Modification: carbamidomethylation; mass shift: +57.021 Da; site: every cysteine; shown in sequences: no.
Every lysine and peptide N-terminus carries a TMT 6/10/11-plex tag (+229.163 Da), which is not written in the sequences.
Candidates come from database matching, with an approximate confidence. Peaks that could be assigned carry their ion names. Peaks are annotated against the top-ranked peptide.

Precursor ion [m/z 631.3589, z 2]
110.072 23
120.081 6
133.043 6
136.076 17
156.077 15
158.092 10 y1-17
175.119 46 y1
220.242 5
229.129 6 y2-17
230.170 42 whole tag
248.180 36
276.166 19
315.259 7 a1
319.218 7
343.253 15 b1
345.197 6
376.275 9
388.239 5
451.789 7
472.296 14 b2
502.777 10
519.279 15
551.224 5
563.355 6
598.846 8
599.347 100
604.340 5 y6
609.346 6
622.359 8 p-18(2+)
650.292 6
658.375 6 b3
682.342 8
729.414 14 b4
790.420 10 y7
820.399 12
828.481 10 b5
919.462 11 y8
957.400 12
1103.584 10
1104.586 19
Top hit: LEWAVSTAR
Confidence: 0.99
Modifications: only the fixed ones
Error: +0.3 ppm
Backbone bonds with an ion: 6 of 8
Likely also present: GTMYCDIGLVCDTR, 3+, precursor 630.63. Ions: 276.166 (y2), 388.239 (b2), 519.279 (b3), 551.224 (y4), 650.292 (y5), 682.342 (b4), 820.399 (y7), 957.400 (b6)

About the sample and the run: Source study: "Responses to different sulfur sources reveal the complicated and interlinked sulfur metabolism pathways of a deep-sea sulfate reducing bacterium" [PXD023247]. Species sampled: Oceanidesulfovibrio marinus. Experimental condition: run type: fraction series; strain: CS1; material: cells. The digest was prepared with trypsin. These are HCD spectra acquired on Q Exactive Plus.